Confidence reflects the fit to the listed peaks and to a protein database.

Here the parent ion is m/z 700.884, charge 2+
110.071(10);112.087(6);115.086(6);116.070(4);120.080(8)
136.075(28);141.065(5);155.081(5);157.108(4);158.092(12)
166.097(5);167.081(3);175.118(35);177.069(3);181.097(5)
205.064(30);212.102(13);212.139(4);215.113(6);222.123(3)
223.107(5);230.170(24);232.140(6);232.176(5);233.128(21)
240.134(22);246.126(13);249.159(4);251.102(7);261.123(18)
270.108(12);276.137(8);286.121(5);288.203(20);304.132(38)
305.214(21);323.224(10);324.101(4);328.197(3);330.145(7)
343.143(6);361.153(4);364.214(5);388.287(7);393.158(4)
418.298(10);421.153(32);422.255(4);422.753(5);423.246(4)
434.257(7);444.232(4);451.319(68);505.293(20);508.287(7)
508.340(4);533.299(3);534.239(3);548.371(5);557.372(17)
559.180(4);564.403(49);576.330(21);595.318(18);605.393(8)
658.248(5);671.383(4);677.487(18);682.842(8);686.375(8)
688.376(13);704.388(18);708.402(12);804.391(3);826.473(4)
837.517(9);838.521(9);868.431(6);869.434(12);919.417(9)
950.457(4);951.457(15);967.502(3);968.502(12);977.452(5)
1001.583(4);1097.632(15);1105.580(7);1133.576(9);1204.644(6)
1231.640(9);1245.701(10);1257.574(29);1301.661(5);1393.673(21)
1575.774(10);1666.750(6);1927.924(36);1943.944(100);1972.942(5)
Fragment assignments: 451.319: y1+ | 564.403: y2+ | 677.487: y3+ | 837.517: y4+ | 1097.632: y6+ | 205.064: b2+ | 304.132: b3+ | 141.065: b2-CH4SO+ | 240.134: b3-CH4SO+ | 286.121: b3-H2O+ | 177.069: a2+ | 276.137: a3+ | 421.153: internal PYC(cam) | 534.239: internal PYC(cam)I | 136.075: immonium Y | 305.214: whole tag | 838.521: y4+ 13C
Peptide call: M(ox)GVPYC(cam)IIK(tmtpro) [99%]
Modifications: oxidation on M1, carbamidomethylation on C6 and a TMTpro tag on K9
Calculated monoisotopic mass: 1399.7528 Da
Explained intensity: 30%
Cleavages seen: 6 of 8
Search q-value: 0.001
Residues whose order the peaks leave open: M1-G2, P4-Y5

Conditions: Species: Mus musculus. Experimental condition: material: chondrocytes; extract: total protein (unenriched); fraction: 04. The digestion used trypsin. The data come from Orbitrap Fusion Lumos.